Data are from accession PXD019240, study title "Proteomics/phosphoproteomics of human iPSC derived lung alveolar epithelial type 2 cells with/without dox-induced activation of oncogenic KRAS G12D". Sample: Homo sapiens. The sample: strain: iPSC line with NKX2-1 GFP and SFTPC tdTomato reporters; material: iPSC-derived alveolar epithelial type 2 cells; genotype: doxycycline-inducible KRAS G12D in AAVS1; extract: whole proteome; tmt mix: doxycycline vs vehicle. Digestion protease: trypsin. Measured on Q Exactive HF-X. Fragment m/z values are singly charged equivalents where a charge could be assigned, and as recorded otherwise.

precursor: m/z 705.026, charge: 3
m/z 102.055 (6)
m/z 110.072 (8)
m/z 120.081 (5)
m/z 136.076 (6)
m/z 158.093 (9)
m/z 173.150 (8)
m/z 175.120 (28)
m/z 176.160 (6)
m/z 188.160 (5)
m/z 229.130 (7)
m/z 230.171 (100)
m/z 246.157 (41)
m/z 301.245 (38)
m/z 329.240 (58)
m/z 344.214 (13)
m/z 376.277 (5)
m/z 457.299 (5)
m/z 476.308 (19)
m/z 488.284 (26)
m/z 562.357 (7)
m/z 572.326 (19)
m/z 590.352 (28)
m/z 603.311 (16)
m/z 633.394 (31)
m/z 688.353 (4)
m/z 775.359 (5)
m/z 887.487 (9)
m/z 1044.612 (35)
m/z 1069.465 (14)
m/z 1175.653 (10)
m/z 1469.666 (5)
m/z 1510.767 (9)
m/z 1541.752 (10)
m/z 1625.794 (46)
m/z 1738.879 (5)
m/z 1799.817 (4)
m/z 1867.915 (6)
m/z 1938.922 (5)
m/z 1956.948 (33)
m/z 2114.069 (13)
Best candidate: [TMT6plex]-NLDK[TMT6plex]DMYGDDLEAR - almost certain, 99%
Calculated mass: 2112.0563 Da | Explained intensity: 59% | Cleavages seen: 11 of 13 | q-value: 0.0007 | Protein: SNW domain-containing protein 1 (SNW1, Q13573) | Organism: Homo sapiens | Precursor neutral mass: 2112.056 Da
Fragment annotation:
m/z 102.055 (6) imm. E
m/z 110.072 (8) ?
m/z 120.081 (5) ?
m/z 136.076 (6) imm. Y
m/z 158.093 (9) y1-NH3
m/z 173.150 (8) ?
m/z 175.120 (28) y1
m/z 176.160 (6) ?
m/z 188.160 (5) ?
m/z 229.130 (7) y2-NH3
m/z 230.171 (100) cleaved tag
m/z 246.157 (41) y2
m/z 301.245 (38) ?
m/z 329.240 (58) ?
m/z 344.214 (13) b1
m/z 376.277 (5) ?
m/z 457.299 (5) b2
m/z 476.308 (19) ?
m/z 488.284 (26) y4
m/z 562.357 (7) ?
m/z 572.326 (19) b3
m/z 590.352 (28) ?
m/z 603.311 (16) y5
m/z 633.394 (31) ?
m/z 688.353 (4) ?
m/z 775.359 (5) y7
m/z 887.487 (9) ?
m/z 1044.612 (35) b5
m/z 1069.465 (14) y9
m/z 1175.653 (10) b6
m/z 1469.666 (5) ?
m/z 1510.767 (9) b9
m/z 1541.752 (10) y11
m/z 1625.794 (46) b10
m/z 1738.879 (5) b11
m/z 1799.817 (4) ?
m/z 1867.915 (6) b12
m/z 1938.922 (5) ?
m/z 1956.948 (33) ?
m/z 2114.069 (13) ?